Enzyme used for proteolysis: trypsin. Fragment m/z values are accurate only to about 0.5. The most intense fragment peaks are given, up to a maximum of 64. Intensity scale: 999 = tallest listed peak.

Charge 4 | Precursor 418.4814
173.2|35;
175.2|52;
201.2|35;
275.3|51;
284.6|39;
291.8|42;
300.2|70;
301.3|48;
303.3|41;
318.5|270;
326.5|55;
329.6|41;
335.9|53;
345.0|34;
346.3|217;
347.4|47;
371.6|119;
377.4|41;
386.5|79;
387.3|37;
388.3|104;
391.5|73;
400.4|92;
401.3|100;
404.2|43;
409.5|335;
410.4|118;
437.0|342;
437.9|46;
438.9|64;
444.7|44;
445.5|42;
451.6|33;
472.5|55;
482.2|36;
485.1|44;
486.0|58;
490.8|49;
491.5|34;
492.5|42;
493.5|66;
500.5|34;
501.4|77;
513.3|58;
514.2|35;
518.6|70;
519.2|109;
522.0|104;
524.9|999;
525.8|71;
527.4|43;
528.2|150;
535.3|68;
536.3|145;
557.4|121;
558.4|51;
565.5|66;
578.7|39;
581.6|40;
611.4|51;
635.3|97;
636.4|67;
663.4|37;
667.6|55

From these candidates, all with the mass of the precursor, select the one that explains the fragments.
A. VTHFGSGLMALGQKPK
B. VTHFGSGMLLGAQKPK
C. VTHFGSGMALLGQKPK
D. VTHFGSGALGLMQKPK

Option: A; peptide: VTHFGSGLMALGQKPK. Tally of matched b and y ions: 19 for A, 14 for B, 17 for C and 13 for D.

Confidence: confident
Fragment annotation:
mz,ion
524.9,y15+++
437.0,y8++
557.4,y5+
522.0,y10++
400.4,b8++
558.4,y5+ 13C
201.2,b2+